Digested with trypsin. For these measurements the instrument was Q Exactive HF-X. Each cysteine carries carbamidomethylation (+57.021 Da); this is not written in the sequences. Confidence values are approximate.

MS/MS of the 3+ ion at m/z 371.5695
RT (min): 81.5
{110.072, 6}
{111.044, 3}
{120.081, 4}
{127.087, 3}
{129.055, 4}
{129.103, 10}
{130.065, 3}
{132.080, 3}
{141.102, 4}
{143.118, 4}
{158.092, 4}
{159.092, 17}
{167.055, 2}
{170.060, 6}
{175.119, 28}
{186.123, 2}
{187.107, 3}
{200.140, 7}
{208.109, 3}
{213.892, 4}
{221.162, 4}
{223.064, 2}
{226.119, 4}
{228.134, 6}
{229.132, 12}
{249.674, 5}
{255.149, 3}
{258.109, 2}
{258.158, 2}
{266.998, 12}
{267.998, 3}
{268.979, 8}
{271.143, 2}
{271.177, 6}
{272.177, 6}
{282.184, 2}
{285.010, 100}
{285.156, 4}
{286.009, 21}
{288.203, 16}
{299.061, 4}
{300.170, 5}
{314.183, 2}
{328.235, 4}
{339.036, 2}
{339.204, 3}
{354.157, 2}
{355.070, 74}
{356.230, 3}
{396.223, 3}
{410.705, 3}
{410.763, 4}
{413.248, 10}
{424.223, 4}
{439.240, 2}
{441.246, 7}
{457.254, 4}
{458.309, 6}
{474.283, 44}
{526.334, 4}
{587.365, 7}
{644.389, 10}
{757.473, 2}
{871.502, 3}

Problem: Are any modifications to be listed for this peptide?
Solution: No modification to report.

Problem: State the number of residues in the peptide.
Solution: Residue count: 9.

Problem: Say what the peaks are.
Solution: 474.283 -> y3+; 175.119 -> y1+; 159.092 -> immonium W; 288.203 -> y2+; 229.132 -> y3-NH3++; 644.389 -> y5+; 413.248 -> b7++; 587.365 -> y4+; 271.177 -> y2-NH3+; 285.156 -> internal NIG; 158.092 -> y1-NH3+; 526.334 -> b5+; 328.235 -> a3+; 457.254 -> y3-NH3+; 339.204 -> b3-NH3+; 356.230 -> b3+; 314.183 -> y5-NH3++; 757.473 -> y6+

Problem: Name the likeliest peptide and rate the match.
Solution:
  IKNIGIWLR (confidence 0.99)

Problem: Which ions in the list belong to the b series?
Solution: b3, b5 and b7.

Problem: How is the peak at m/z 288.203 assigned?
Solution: Ion: y2+. m/z: 288.203. Corresponds to the last 2 residues (LR), charge 1+.